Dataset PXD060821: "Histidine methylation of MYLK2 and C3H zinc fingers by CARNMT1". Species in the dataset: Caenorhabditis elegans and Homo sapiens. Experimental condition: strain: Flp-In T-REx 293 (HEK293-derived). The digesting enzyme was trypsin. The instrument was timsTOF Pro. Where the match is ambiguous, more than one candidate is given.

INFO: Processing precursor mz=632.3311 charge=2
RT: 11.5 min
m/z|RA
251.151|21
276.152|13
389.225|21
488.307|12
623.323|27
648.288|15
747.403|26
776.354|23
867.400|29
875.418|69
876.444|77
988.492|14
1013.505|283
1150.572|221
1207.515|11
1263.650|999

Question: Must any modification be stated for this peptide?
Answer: None.

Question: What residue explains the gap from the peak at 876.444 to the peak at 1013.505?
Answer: Here the gap is 137.061, a match for histidine (H) with its residue mass of 137.059.

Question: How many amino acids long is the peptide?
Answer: The peptide is 10 residues long.

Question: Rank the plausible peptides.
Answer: IHHEMQVLEK, firm

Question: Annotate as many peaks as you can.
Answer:
- 251.151: b2
- 276.152: y2
- 488.307: y4
- 623.323: precursor-H2O^2
- 648.288: b5
- 747.403: y6
- 776.354: b6
- 875.418: b7
- 876.444: y7
- 988.492: b8
- 1013.505: y8
- 1150.572: y9
- 1263.650: precursor

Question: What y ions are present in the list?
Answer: y2, y4, y6, y7, y8 and y9.

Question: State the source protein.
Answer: Mediator of RNA polymerase II transcription subunit 4 (MED4, Q9NPJ6, Homo sapiens), residues 89 to 98.